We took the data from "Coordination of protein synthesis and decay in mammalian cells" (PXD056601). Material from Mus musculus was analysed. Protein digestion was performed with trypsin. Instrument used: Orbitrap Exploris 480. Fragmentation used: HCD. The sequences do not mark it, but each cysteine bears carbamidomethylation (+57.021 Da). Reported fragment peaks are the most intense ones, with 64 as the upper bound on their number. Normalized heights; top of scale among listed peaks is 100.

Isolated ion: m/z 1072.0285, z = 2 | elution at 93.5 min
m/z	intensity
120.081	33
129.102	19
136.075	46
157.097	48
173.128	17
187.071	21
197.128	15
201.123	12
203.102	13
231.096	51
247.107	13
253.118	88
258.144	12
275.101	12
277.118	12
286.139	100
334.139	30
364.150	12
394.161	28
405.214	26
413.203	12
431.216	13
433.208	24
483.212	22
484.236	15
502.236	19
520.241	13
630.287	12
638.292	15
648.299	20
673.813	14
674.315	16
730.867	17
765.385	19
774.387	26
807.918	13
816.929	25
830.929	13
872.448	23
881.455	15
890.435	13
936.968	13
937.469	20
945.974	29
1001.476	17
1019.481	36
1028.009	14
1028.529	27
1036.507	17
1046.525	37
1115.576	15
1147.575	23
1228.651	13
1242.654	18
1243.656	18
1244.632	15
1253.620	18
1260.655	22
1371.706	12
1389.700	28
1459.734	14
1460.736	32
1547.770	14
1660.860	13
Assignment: VGEFSGANKEKLEASITEYA (99%)
Modifications: none
Chemical formula: C94H147N23O34
Precursor mass error: -2.6 ppm
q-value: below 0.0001
Protein's organism: Mus musculus
Neutral mass: 2142.042 Da
Residues whose order the peaks leave open: V1-G2, G6-A7, N8-K9, Y19-A20
Assigned peaks: 253.12: y2, 483.21: y4, 1253.62: y11, 157.10: b2, 286.14: b3, 433.21: b4, 520.24: b5, 648.30: b7, 890.44: b9, 1019.48: b10, 1147.58: b11, 1260.66: b12, 1389.70: b13, 1460.74: b14, 730.87: b14(2+), 1547.77: b15, 774.39: b15(2+), 1660.86: b16, 830.93: b16(2+), 881.46: b17(2+), 945.97: b18(2+), 364.15: y3-18, 630.29: b7-18, 1001.48: b10-18, 1242.65: b12-18, 765.39: b15-18(2+), 872.45: b17-18(2+), 936.97: b18-18(2+), 937.47: b18-17(2+), 129.10: a2, 258.14: a3, 405.21: a4, 173.13: internal SI-28, 187.07: internal GE, 201.12: internal SI, 203.10: internal TE-28, 231.10: internal TE, 277.12: internal EF, 334.14: internal GEF, 394.16: internal TEY, 431.22: internal SITE, 120.08: F immonium, 136.08: Y immonium, 1243.66: b12-18 13C